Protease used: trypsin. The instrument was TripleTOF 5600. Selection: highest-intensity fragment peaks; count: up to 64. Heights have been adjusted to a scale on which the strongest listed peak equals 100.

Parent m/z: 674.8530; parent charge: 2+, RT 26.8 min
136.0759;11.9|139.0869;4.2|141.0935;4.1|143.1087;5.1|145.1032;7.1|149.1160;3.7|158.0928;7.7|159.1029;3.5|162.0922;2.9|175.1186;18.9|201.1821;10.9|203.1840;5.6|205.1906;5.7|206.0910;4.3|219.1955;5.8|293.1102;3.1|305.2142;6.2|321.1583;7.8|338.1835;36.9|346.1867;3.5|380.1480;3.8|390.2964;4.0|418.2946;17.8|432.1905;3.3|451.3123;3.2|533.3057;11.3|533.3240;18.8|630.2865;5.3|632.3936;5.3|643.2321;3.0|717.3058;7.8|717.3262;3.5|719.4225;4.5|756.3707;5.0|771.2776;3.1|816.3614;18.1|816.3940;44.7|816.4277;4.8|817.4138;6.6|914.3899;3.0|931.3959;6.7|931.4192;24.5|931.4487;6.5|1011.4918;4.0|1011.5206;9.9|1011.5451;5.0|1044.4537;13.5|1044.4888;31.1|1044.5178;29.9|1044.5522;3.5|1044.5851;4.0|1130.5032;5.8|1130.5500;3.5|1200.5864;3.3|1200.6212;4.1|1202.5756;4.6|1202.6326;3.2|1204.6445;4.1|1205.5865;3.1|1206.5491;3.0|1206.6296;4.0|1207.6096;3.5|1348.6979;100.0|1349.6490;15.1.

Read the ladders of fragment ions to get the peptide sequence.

Precursor neutral mass is 1347.691 Da (m/z 674.8530, charge state 2+).

The y ladder begins at 19.018 (water plus a proton) and is read from the C-terminus:
y1 175.1186: +156.1008 = R
y2 338.1835: +163.0649 = Y
y4 630.2865: +292.1030 = perhaps E + Y (order unknown)
y5 717.3262: +87.0397 = S
y6 816.3940: +99.0678 = V
y7 931.4192: +115.0252 = D
MH+ - last y ion: 417.28 = L/I with the terminal +304.21

In the b series, reading runs from the N-terminus and begins at a proton (1.007):
b1 418.2946: +417.2873 = L/I with the terminal +304.21
b2 533.3240: +115.0294 = D
b3 632.3936: +99.0696 = V
b4 719.4225: +87.0289 = S
b6 1011.5206: +292.0981 = perhaps E + Y (order unknown)
What remains between the final b ion and the whole peptide (MH+, less water)? 319.17 = perhaps R + Y (order unknown)

So far the sequence reads [iTRAQ8plex]-LDVS[292.0981 Da]YR, with masses in place of the unread parts. L is written for L/I.

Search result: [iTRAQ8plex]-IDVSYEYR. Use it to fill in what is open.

292.0981 = YE (calculated 292.106)
Its calculated mass is 1347.698 Da, and the precursor gives 1347.691.

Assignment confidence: confident
Annotation: {"imm(Y)": 136.0759, "y1-NH3": 158.0928, "y1": 175.1186, "tag ion": 305.2142, "y2-NH3": 321.1583, "y2": 338.1835, "internal SYE": 380.1480, "a1": 390.2964, "b1": 418.2946, "b2": 533.3240, "y4": 630.2865, "b3": 632.3936, "y5": 717.3262, "b4": 719.4225, "y6": 816.3940, "y7-NH3": 914.3899, "y7": 931.4192, "b6": 1011.5206, "parent": 1348.6979}